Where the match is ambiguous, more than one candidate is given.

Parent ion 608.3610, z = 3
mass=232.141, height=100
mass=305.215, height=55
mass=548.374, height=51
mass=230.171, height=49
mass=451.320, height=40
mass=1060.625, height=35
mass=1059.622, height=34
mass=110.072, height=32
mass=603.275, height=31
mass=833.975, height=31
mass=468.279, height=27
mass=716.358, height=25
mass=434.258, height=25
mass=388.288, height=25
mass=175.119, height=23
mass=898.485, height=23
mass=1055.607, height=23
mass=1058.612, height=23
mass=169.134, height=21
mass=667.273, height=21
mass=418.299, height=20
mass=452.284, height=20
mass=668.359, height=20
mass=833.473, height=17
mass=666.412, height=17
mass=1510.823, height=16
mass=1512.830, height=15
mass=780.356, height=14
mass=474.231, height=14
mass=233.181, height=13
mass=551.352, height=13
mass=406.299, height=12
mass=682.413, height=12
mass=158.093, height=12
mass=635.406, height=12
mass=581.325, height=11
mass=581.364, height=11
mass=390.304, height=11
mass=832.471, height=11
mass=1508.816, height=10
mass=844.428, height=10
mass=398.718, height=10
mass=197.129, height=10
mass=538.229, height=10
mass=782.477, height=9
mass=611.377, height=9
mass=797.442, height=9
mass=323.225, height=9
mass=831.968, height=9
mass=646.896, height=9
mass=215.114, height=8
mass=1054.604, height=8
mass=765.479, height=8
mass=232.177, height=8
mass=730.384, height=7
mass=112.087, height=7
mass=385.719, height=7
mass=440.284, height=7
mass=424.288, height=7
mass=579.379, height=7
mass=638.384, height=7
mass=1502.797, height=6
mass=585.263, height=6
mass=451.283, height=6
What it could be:
- [TMTpro]-IK[TMTpro]ENGAAALDGR (prob. 99%)
Formula: C66[13C]14H137N19[15N]4O24
Calculated monoisotopic mass: 1822.0558 Da
Share of listed intensity explained: 25%
Observed mass: 1822.061 Da
Interpreted peaks:
mass=232.141, height=100 = y2
mass=305.215, height=55 = cleaved tag
mass=548.374, height=51 = unassigned
mass=230.171, height=49 = unassigned
mass=451.320, height=40 = unassigned
mass=1060.625, height=35 = unassigned
mass=1059.622, height=34 = unassigned
mass=110.072, height=32 = unassigned
mass=603.275, height=31 = unassigned
mass=833.975, height=31 = unassigned
mass=468.279, height=27 = unassigned
mass=716.358, height=25 = unassigned
mass=434.258, height=25 = unassigned
mass=388.288, height=25 = unassigned
mass=175.119, height=23 = y1
mass=898.485, height=23 = unassigned
mass=1055.607, height=23 = unassigned
mass=1058.612, height=23 = unassigned
mass=169.134, height=21 = unassigned
mass=667.273, height=21 = unassigned
mass=418.299, height=20 = b1
mass=452.284, height=20 = unassigned
mass=668.359, height=20 = unassigned
mass=833.473, height=17 = unassigned
mass=666.412, height=17 = unassigned
mass=1510.823, height=16 = unassigned
mass=1512.830, height=15 = unassigned
mass=780.356, height=14 = unassigned
mass=474.231, height=14 = unassigned
mass=233.181, height=13 = unassigned
mass=551.352, height=13 = unassigned
mass=406.299, height=12 = unassigned
mass=682.413, height=12 = b8^2
mass=158.093, height=12 = y1-17
mass=635.406, height=12 = unassigned
mass=581.325, height=11 = unassigned
mass=581.364, height=11 = unassigned
mass=390.304, height=11 = a1
mass=832.471, height=11 = unassigned
mass=1508.816, height=10 = unassigned
mass=844.428, height=10 = y9
mass=398.718, height=10 = unassigned
mass=197.129, height=10 = unassigned
mass=538.229, height=10 = unassigned
mass=782.477, height=9 = unassigned
mass=611.377, height=9 = b6^2
mass=797.442, height=9 = unassigned
mass=323.225, height=9 = unassigned
mass=831.968, height=9 = unassigned
mass=646.896, height=9 = b7^2
mass=215.114, height=8 = y2-17
mass=1054.604, height=8 = unassigned
mass=765.479, height=8 = unassigned
mass=232.177, height=8 = unassigned
mass=730.384, height=7 = y8
mass=112.087, height=7 = imm(R-17)
mass=385.719, height=7 = unassigned
mass=440.284, height=7 = unassigned
mass=424.288, height=7 = unassigned
mass=579.379, height=7 = unassigned
mass=638.384, height=7 = b7-17^2
mass=1502.797, height=6 = unassigned
mass=585.263, height=6 = unassigned
mass=451.283, height=6 = unassigned

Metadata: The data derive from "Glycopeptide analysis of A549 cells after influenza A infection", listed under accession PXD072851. Experimental condition: organism: Homo sapiens; influenza A virus; strain: A549; material: cells; fraction: F14. The proteins underwent trypsin digestion. Precursors were fragmented using HCD.